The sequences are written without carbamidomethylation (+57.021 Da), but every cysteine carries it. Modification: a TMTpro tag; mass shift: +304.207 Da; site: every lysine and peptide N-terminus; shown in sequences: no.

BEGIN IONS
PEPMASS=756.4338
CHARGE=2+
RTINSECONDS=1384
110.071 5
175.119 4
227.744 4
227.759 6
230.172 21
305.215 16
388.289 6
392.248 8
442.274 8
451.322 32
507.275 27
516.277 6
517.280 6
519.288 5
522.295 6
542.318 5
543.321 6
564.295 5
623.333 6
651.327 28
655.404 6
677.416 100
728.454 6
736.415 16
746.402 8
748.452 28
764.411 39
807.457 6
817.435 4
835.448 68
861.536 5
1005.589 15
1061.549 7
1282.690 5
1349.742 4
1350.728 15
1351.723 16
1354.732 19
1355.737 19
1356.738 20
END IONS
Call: SDGSLAPEK
Match confidence: 99%
Elemental formula: C53[13C]14H112N12[15N]4O22
Monoisotopic mass: 1510.8488 Da
Share of listed intensity explained: 68%
Bond coverage: 7 of 8
Measured neutral mass: 1510.853 Da
Assignments:
ion	m/z
cleaved tag	305.215
b1	392.248
y1	451.322
b2	507.275
b3	564.295
a4	623.333
b4	651.327
y3	677.416
a5	736.415
b5-H2O	746.402
y4	748.452
b5	764.411
a6	807.457
b6-H2O	817.435
b6	835.448
y5	861.536
y7	1005.589
b8	1061.549

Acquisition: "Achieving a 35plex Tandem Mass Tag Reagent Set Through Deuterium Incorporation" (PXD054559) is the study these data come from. The sample was taken from Homo sapiens. Sample conditions: material: cells. Cleavage enzyme: trypsin. Fragmentation technique: HCD.